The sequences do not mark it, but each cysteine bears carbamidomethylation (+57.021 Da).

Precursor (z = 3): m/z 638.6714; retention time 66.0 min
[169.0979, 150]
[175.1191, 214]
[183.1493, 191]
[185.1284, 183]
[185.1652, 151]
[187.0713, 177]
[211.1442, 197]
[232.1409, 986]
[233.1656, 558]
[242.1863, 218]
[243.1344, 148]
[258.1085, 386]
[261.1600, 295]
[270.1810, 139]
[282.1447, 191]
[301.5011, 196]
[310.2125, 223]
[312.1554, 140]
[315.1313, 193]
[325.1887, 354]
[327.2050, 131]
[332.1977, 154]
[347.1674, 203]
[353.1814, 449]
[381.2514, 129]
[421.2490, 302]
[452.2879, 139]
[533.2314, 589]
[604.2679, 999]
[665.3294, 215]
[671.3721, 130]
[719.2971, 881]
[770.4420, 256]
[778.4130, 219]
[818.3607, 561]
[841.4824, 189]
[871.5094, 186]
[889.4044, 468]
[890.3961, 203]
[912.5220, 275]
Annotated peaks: y_1 at 175.1191, y_2 at 232.1409, y_3 at 347.1674, y_5 at 533.2314, y_6 at 604.2679, y_7 at 719.2971, y_8 at 818.3607, y_9 at 889.4044, b_2 at 261.1600, b_3 at 332.1977, b_6 at 671.3721, b_7 at 770.4420, b_8 at 841.4824, b_9 at 912.5220, a_2 at 233.1656, internal PL-28 at 183.1493, internal LA at 185.1284, internal DA at 187.0713, internal PL at 211.1442, internal AGE at 258.1085, internal PLV at 310.2125, internal AALA at 327.2050, internal PLVA at 381.2514, internal PLVAA at 452.2879
Suggested sequence: FLAEPLVAALAVDAGEDGR
Probability correct: 99%
Chemical formula: C85H136N22O28; Matched intensity: 71%; Protein: Pyridoxamine 5'-phosphate oxidase family protein (OGH68_02865, A0ABY6I0M8); Protein positions: 11-29; Precursor neutral mass: 1912.992 Da; Order not fixed by the main ion series: F1-L2, E4-L6, G15-E16

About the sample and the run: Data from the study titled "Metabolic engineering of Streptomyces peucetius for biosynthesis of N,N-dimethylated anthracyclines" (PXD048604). Species of origin: Streptomyces peucetius subsp. caesius. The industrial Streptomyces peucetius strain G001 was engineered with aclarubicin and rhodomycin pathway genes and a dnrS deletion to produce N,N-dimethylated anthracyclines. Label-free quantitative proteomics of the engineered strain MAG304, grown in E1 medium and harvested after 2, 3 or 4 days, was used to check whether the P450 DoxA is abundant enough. Digest: trypsin. MS2 spectra: HCD, acquired on Q Exactive HF.